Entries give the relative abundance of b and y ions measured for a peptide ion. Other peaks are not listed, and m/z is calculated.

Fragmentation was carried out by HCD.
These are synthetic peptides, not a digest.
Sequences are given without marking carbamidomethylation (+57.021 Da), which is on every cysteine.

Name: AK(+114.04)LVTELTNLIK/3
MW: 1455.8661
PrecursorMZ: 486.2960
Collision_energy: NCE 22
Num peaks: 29
147.113 16 y1
260.197 9 y2
263.671 5 b4++
294.689 6 y5++
314.195 14 b5++
351.231 22 y6++
373.281 4 y3
378.716 9 b6++
415.753 3 y7++
427.266 17 b3
435.258 8 b7++
466.277 16 y8++
487.324 21 y4
515.811 1 y9++
526.335 39 b4
542.803 3 b9++
572.353 2 y10++
588.372 100 y5
599.346 8 b10++
627.382 23 b5
655.888 1 b11++
693.422 1 y11++
701.456 75 y6
756.425 68 b6
830.498 30 y7
869.509 10 b7
931.546 20 y8
1084.600 2 b9
1197.684 3 b10

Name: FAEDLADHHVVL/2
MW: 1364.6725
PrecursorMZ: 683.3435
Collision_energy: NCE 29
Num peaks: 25
132.102 15 y1
219.113 81 b2
231.170 41 y2
348.155 17 b3
360.195 6 y6++
463.182 30 b4
467.298 16 y4
518.728 86 b9++
568.262 100 b10++
574.291 24 y10++
576.266 9 b5
604.357 15 y5
609.809 26 y11++
617.796 86 b11++
647.304 6 b6
719.383 13 y6
790.421 35 y7
899.389 14 b8
903.505 25 y8
1018.532 27 y9
1036.448 58 b9
1135.517 31 b10
1147.574 33 y10
1218.611 7 y11
1234.585 6 b11

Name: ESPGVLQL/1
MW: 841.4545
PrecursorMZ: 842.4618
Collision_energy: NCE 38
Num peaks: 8
132.102 17 y1
217.082 48 b2
260.160 100 y2
371.156 88 b4
373.245 48 y3
470.225 50 b5
583.309 25 b6
626.387 69 y6

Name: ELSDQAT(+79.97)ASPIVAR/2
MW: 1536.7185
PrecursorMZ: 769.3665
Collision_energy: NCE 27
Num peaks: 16
175.119 14 y1
243.134 7 b2
246.156 37 y2
330.166 6 b3
345.224 21 y3
445.193 9 b4
547.274 5 y10++
555.361 100 y5
573.251 10 b5
642.393 95 y6
644.289 14 b6
648.303 14 y12++
713.430 39 y7
894.444 26 y8
1208.567 12 y11
1295.599 13 y12

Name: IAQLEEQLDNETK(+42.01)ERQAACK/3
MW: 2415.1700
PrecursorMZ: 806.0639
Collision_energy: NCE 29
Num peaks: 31
147.113 5 y1
185.128 27 b2
307.143 24 y2
313.187 68 b3
378.181 12 y3
426.271 8 b4
449.218 7 y4
555.314 4 b5
567.290 8 y9++
577.276 3 y5
631.812 4 y10++
684.356 2 b6
688.833 28 y11++
733.377 16 y6
746.346 47 y12++
802.888 53 y13++
812.415 2 b7
862.420 8 y7
866.918 40 y14++
931.439 73 y15++
995.960 100 y16++
1032.526 7 y8
1052.502 90 y17++
1116.532 19 y18++
1133.573 11 y9
1135.540 5 b19++
1152.050 20 y19++
1262.616 1 y10
1376.659 10 y11
1491.686 10 y12
1604.770 2 y13

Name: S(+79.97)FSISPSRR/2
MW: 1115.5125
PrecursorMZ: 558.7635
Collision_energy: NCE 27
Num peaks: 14
175.119 14 y1
258.156 4 y4++
301.672 23 y5++
315.074 4 b2
358.214 11 y6++
401.730 49 y7++
402.106 3 b3
475.264 100 y8++
515.305 15 y4
602.222 1 b5
602.337 17 y5
715.421 4 y6
802.453 2 y7
942.408 3 b8

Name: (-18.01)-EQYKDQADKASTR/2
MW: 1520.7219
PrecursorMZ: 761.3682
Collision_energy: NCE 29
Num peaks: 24
175.119 14 y1
240.098 12 b2
276.167 9 y2
363.199 30 y3
403.161 7 b3
434.236 31 y4
496.244 10 y9++
531.256 5 b4
560.291 50 y10++
562.331 86 y5
641.823 48 y11++
646.283 63 b5
677.358 31 y6
705.852 5 y12++
748.395 44 y7
774.342 19 b6
845.379 8 b7
876.453 72 y8
960.406 46 b8
991.480 100 y9
1088.501 12 b9
1119.575 19 y10
1159.538 10 b10
1347.618 5 b12